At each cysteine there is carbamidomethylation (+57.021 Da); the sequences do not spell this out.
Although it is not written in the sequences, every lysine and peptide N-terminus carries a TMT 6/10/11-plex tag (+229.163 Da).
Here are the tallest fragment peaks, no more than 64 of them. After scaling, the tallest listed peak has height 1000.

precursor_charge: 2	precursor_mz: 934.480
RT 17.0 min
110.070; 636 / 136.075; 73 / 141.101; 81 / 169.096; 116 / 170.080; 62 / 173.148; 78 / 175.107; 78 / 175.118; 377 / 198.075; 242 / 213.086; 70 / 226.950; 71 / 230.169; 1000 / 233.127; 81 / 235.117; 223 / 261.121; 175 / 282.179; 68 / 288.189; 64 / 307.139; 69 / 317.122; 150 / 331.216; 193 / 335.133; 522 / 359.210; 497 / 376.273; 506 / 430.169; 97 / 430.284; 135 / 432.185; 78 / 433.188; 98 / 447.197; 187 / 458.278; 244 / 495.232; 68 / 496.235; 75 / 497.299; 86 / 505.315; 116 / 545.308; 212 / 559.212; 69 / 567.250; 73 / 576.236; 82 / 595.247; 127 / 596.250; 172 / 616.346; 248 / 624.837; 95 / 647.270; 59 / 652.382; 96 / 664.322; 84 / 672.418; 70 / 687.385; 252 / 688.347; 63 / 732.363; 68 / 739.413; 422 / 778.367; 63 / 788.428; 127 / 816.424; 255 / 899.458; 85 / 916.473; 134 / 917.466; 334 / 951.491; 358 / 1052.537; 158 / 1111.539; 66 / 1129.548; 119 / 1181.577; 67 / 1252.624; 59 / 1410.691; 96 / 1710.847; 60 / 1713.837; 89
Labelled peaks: 213.086 = int PD; 230.169 = cleaved tag; 331.216 = a1; 359.210 = b1; 376.273 = y1; 430.284 = a2; 458.278 = b2; 505.315 = y2; 545.308 = b3; 616.346 = b4; 652.382 = y3; 687.385 = b5; 739.413 = y4; 788.428 = a6; 816.424 = b6; 899.458 = b7-H2O; 917.466 = b7; 951.491 = y6; 1052.537 = y7; 1111.539 = b9-H2O; 1129.548 = b9; 1181.577 = y8; 1252.624 = y9; 1410.691 = y11
Putative IDs:
* EVSAAETPDSFEK [99%]
Mods: only the fixed ones; Chemical formula: C76[13C]8H132N16[15N]2O29; Matched intensity: 53%; Backbone bonds with an ion: 11 of 12; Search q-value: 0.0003; Precursor neutral mass: 1866.945 Da; Order not shown by the fragments: P8-D9

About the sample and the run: Enzymatic digestion was performed using trypsin. The experiment used HCD for fragmentation.